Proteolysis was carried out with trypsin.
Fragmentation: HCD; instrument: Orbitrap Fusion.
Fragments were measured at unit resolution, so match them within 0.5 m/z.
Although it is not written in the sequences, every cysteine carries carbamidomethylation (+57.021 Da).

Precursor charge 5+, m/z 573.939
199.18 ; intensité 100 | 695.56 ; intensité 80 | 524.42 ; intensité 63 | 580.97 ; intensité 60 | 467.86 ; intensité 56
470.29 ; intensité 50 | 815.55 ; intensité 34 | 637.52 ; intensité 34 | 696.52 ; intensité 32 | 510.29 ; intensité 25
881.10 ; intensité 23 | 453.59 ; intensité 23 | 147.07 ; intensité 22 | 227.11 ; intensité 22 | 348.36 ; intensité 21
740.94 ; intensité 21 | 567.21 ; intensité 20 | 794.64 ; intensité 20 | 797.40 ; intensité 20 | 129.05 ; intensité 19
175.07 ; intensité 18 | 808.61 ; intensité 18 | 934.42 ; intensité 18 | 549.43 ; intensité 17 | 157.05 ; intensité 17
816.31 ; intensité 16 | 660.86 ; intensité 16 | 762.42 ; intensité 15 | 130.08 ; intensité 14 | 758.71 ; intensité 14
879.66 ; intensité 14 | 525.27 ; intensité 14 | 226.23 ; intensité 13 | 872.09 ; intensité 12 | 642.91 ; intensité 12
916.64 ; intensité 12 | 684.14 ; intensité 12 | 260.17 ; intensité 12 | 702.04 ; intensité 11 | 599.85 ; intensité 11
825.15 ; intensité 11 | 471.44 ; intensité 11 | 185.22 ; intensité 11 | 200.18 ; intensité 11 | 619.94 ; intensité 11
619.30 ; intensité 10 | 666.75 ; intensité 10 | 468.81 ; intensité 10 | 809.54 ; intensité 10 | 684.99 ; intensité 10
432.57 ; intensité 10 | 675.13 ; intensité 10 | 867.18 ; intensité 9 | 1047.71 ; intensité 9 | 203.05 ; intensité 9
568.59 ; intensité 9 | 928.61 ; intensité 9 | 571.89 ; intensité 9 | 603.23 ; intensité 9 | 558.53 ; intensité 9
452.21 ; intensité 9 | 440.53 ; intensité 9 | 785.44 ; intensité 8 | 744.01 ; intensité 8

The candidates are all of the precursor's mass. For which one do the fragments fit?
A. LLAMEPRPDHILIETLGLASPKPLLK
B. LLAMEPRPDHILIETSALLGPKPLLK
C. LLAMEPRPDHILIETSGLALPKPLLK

C
b and y ions matched to peaks: 15 for A, 16 for B and 19 for C.

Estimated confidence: 99%
Ions assigned: 199.18 -> a2; 695.56 -> y6; 580.97 -> b10++; 470.29 -> y4; 637.52 -> b11++; 696.52 -> y6 iso1; 147.07 -> y1; 227.11 -> b2; 348.36 -> y6++; 740.94 -> y14++; 129.05 -> y1-H2O; 808.61 -> y7; 879.66 -> y8; 684.14 -> y13++; 260.17 -> y2; 471.44 -> y4 iso1; 809.54 -> y7 iso1; 928.61 -> b17-H2O++